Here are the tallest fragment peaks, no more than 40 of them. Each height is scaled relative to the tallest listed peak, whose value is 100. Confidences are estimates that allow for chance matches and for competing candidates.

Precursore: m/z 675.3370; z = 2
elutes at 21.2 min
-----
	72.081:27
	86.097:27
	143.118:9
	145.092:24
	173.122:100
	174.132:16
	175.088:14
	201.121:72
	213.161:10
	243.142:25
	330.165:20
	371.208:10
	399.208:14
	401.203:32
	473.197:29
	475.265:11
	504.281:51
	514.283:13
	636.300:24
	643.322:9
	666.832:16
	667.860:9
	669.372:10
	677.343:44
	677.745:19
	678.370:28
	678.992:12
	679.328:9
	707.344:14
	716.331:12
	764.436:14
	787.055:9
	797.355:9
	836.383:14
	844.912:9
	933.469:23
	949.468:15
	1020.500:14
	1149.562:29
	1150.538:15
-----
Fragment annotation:
m/z 636.300: y6
m/z 707.344: y7
m/z 836.383: y8
m/z 949.468: y9
m/z 1020.500: y10
m/z 1149.562: y11
m/z 201.121: b2
m/z 330.165: b3
m/z 401.203: b4
m/z 514.283: b5
m/z 643.322: b6
m/z 666.832: prec-NH3++
m/z 86.097: immonium L/I
Best match: SIEALEAAMTGEK 90%
Elemental formula: C56H96N14O22S
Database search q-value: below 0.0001
Precursor neutral mass: 1348.659 Da

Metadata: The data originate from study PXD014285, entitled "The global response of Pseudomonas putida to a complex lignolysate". Sample source (organism): Pseudomonas putida KT2440. Pseudomonas putida KT2440 was grown on a lignin-derived liquor from sorghum biomass (BCD liquor) and on a model aromatic compound to compare global protein responses. Proteomics of cell pellets was compared across culture conditions and growth times. Experimental condition: strain: KT2440; material: cell pellet; time: 10 hours. The proteins underwent trypsin digestion. Mass spectrometer used: 6550 iFunnel Q-TOF LC/MS.